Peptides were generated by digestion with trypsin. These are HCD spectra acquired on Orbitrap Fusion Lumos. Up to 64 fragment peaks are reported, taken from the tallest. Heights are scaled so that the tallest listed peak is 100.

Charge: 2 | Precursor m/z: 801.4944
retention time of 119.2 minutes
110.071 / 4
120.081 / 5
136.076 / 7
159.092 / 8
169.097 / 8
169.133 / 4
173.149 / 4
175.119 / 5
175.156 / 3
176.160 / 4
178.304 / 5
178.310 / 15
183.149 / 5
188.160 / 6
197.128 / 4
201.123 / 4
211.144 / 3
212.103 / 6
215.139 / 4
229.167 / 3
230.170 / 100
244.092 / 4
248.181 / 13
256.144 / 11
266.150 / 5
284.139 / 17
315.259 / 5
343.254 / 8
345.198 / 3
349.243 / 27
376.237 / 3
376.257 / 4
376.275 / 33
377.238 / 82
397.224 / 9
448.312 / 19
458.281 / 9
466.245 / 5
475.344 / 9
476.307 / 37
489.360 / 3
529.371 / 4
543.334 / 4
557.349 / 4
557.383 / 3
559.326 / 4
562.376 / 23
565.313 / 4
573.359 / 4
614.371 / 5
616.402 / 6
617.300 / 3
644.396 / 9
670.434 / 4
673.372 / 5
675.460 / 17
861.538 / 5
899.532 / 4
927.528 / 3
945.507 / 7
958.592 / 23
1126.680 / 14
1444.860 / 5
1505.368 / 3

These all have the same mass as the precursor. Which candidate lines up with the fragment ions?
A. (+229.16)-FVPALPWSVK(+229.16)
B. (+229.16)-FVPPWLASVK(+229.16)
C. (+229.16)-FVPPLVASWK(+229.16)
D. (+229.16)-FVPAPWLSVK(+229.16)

(+229.16)-FVPAPWLSVK(+229.16), option D.

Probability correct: 99%
Explained peaks:
120.081: F immonium
159.092: W immonium
169.097: PA internal
169.133: VP-CO internal
197.128: VP internal
201.123: LS internal
230.170: tag ion
256.144: PW-CO internal
266.150: PAP internal
284.139: PW internal
349.243: a1
376.275: y1
377.238: b1
397.224: PWL internal
448.312: a2
475.344: y2
476.307: b2
562.376: y3
565.313: PAPWL internal
573.359: b3
616.402: a4
644.396: b4
675.460: y4
861.538: y5
899.532: a6
927.528: b6
958.592: y6
1126.680: y8